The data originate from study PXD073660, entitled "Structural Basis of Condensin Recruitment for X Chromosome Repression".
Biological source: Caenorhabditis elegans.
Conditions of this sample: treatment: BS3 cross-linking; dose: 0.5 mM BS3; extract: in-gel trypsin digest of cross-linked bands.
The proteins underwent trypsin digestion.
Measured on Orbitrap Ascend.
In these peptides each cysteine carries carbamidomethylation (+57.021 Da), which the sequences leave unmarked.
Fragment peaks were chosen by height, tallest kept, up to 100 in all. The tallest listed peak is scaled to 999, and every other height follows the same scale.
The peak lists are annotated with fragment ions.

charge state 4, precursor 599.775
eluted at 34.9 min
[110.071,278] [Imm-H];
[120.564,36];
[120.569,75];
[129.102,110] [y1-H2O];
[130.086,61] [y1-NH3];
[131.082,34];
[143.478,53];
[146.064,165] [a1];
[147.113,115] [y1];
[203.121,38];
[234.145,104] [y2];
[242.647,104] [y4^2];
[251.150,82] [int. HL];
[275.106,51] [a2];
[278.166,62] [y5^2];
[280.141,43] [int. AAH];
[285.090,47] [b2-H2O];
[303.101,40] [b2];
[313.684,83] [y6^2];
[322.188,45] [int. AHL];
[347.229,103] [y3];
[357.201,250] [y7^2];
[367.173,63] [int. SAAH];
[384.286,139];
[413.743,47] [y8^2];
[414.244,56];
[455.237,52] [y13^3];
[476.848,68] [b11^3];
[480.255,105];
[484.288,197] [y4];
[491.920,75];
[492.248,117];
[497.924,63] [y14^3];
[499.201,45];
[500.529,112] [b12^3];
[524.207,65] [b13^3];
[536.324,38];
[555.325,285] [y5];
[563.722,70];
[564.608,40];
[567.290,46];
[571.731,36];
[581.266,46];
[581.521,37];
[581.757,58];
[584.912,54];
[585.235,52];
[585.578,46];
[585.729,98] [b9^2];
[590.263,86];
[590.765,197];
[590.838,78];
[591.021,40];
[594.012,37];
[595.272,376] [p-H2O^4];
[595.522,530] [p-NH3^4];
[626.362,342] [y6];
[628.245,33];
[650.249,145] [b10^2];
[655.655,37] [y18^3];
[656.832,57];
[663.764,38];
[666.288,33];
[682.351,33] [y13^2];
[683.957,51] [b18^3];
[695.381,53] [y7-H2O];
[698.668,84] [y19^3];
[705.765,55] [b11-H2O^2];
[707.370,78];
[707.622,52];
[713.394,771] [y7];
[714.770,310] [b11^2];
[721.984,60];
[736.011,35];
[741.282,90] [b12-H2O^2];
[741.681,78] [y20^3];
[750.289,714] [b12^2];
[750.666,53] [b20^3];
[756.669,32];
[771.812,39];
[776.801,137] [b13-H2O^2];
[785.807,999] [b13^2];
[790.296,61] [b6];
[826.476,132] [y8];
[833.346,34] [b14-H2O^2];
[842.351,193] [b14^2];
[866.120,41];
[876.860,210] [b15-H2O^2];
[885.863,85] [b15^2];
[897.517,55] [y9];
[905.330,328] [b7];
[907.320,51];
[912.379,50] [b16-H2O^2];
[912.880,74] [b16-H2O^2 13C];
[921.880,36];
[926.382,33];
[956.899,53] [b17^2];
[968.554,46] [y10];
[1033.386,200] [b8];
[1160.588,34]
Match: [Acetyl]-MEESRDDQHEEAALSAAHLSK (0.80)
Precursor neutral mass: 2395.071 Da